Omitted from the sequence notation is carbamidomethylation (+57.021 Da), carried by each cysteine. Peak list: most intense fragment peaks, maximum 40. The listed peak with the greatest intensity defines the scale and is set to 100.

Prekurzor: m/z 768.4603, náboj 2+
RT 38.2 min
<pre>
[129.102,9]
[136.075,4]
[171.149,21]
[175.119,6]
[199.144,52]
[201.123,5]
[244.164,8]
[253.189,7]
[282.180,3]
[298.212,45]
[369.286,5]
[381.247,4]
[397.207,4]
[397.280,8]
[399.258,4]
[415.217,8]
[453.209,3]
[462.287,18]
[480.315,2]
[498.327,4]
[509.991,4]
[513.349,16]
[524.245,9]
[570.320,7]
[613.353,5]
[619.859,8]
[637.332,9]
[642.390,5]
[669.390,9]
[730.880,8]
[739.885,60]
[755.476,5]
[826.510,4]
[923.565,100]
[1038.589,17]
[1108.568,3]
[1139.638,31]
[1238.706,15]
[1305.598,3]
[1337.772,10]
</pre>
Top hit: VVVVTDPALEPKLR
Est. probability: 0.99
Molecular formula: C70H122N18O20
Backbone bonds with an ion: 10 of 13
Protein match: ATP-dependent RNA helicase homolog DQX1 (DQX1, Q8TE96)
Measured neutral mass: 1534.906 Da
Matched peaks:
a2	171.149
y1	175.119
b2	199.144
internal VT	201.123
internal PAL	282.180
b3	298.212
a4	369.286
internal DPAL	397.207
b4	397.280
internal VVVT	399.258
internal VVTD	415.217
y8^2	462.287
b5-H2O	480.315
b5	498.327
y4	513.349
y10^2	570.320
b6	613.353
y11^2	619.859
y5	642.390
y12^2	669.390
y6	755.476
y7	826.510
y8	923.565
y9	1038.589
y10	1139.638
y11	1238.706
y12	1337.772

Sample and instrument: Sample from Homo sapiens. Proteolysis: trypsin. Acquired with HCD fragmentation.